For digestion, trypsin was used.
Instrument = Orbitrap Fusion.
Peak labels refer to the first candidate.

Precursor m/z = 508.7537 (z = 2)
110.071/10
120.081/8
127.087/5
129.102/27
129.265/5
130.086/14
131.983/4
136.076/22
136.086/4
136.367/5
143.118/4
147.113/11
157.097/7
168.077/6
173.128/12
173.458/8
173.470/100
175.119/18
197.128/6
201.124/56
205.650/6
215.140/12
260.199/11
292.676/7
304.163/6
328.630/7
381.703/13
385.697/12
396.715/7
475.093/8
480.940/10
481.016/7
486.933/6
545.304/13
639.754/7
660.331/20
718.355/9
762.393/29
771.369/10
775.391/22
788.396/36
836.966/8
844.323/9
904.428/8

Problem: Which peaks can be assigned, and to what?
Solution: 175.119 = y1 +R | 304.163 = y2 +E | 545.304 = y4 +QL | 660.331 = y5 +D | 788.396 = y6 +Q | 771.369 = y6-NH3 | 385.697 = y6-H2O++ | 201.124 = a2

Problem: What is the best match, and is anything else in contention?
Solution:
* DIQDQLER (confidence 0.98)

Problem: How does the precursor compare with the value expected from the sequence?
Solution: Referenced to the computed m/z of 508.7540, the error is -0.6 ppm.